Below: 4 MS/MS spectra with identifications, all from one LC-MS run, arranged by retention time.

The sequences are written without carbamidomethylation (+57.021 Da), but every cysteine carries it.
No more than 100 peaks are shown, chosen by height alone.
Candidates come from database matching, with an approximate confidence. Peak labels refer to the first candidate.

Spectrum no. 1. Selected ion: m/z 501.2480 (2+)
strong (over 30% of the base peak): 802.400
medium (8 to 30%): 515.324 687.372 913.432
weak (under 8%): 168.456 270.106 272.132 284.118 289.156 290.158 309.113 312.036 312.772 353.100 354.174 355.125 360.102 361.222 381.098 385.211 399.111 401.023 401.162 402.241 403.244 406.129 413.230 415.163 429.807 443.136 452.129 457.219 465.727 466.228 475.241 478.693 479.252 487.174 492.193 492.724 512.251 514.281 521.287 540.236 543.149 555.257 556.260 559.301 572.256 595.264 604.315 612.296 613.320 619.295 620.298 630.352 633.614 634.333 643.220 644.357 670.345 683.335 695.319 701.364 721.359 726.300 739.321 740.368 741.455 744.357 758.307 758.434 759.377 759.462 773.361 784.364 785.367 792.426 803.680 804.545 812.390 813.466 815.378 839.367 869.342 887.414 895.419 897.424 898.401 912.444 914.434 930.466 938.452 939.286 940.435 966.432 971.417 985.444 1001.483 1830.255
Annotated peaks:
- y2+ +NR, 289.156
- y3+ +L, 402.241
- y4+ +I, 515.324
- y5+ +D, 630.352
- y6+ +G, 687.372
- y7+ +D, 802.400
- y8+ +Q, 930.466
- y8++, 465.727
- b5+, 487.174
- y2-NH3+, 272.132
- y3-NH3+, 385.211
- y5-NH3+, 613.320
- y6-NH3+, 670.345
- y8-H2O+, 912.444
- y8-NH3+, 913.432
- y8-NH3++, 457.219
- b4-NH3+, 355.125
- int(DGDI), 401.162
- y2+ isotope, 290.158
- y3+ isotope, 403.244
- y8-NH3+ isotope, 914.434
Candidates, best first:
1) AQDGDILNR (99%)
Molecular formula: C40H68N14O16
Cleavages seen: 7 of 8
Observed mass: 1000.481 Da

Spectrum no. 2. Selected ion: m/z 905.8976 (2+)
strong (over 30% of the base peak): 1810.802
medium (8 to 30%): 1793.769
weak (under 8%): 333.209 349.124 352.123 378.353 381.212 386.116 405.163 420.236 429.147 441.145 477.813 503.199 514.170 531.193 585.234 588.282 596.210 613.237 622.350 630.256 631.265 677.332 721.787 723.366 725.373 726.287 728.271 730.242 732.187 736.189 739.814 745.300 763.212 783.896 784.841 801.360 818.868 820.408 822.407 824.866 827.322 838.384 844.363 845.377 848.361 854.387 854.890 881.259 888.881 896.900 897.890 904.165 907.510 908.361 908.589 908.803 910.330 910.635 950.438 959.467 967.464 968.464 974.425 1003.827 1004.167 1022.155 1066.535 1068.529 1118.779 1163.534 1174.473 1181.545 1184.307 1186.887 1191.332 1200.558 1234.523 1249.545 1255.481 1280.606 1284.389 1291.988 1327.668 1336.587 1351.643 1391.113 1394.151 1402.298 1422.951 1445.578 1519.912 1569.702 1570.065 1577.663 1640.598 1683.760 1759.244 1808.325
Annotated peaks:
- y3+ +VSK, 333.209
- y6+ +TTS, 622.350
- y9+ +EDT, 967.464
- y10+ +V, 1066.535
- y11+ +D, 1181.545
- y12+ +V, 1280.606
- y13+ +A, 1351.643
- b5+, 531.193
- b6+ +V, 630.256
- b7+ +D, 745.300
- b8+ +V, 844.363
- b15+, 1577.663
- y8-H2O+, 820.408
- y9-NH3+, 950.438
- y11-H2O+, 1163.534
- b3-NH3+, 386.116
- b5-NH3+, 514.170
- b6-NH3+, 613.237
- b7-NH3+, 728.271
- b8-NH3+, 827.322
- precursor-H2O++, 896.900
- b6+ isotope, 631.265
- y9+ isotope, 968.464
Candidates, best first:
1) QNCGAVDVEDTTTSVSK (90%)
Molecular formula: C71H119N21O32S
Cleavages seen: 8 of 16
Observed mass: 1809.781 Da

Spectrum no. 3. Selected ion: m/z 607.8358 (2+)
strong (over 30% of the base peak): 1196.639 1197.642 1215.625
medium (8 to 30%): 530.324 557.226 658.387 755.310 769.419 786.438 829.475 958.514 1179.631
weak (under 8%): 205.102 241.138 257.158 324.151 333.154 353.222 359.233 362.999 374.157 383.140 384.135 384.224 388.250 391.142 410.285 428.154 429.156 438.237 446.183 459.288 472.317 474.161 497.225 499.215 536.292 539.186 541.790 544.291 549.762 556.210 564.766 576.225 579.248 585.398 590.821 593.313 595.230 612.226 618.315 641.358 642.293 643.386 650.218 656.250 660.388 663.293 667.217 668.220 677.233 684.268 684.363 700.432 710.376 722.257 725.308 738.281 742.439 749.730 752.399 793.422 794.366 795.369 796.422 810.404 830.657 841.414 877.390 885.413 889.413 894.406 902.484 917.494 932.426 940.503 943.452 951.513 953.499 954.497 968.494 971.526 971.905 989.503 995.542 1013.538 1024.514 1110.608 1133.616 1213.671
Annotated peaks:
- y3+ +LAR, 359.233
- y4+ +L, 472.317
- y5+ +L, 585.398
- y6+ +D, 700.432
- y7+ +E, 829.475
- y8+ +E, 958.514
- b2+ +QK, 257.158
- y8-H2O+, 940.503
- b4-H2O+, 497.225
- b8-H2O+, 951.513
Candidates, best first:
1) QKEEDLLLAR (90%)
Molecular formula: C52H91N15O18
Cleavages seen: 6 of 9
Observed mass: 1213.657 Da

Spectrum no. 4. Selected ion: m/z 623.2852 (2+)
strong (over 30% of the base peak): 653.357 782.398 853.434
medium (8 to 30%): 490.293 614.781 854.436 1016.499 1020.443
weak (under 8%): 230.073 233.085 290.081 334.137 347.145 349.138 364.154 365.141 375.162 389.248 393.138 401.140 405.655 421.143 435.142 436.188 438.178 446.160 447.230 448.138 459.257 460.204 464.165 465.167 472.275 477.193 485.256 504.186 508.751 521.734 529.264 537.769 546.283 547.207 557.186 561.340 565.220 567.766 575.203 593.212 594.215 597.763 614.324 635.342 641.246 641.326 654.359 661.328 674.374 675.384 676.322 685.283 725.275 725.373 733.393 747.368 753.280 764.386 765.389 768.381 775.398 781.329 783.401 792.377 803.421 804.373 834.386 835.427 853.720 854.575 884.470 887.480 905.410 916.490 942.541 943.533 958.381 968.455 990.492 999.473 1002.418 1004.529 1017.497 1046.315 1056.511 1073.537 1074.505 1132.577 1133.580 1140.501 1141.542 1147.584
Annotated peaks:
- y3+ +TIR, 389.248
- y4+ +T, 490.293
- y5+ +Y, 653.357
- y6+ +E, 782.398
- y7+ +A, 853.434
- y8+ +Y, 1016.499
- y8++, 508.751
- b3+ +DGG, 230.073
- b4+ +Y, 393.138
- b6+ +AE, 593.212
- b9+ +YTT, 958.381
- y5-H2O+, 635.342
- y6-H2O+, 764.386
- y7-H2O+, 835.427
- y8-NH3+, 999.473
- b5-H2O+, 446.160
- b6-H2O+, 575.203
- a4+, 365.141
- a6+, 565.220
- precursor-NH3++, 614.781
- b6+ isotope, 594.215
- y5+ isotope, 654.359
- y6-H2O+ isotope, 765.389
- y6+ isotope, 783.401
- y7+ isotope, 854.436
- y8+ isotope, 1017.497
Candidates, best first:
1) DGGYAEYTTIR (99%)
Molecular formula: C54H80N14O20
Cleavages seen: 7 of 10
Observed mass: 1244.556 Da

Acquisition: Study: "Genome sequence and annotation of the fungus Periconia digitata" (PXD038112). The specimen is from Periconia digitata. The sample: strain: Y3 (CNCM I-4278); material: mycelium. The proteins were cleaved with trypsin. Instrument of acquisition: timsTOF Pro.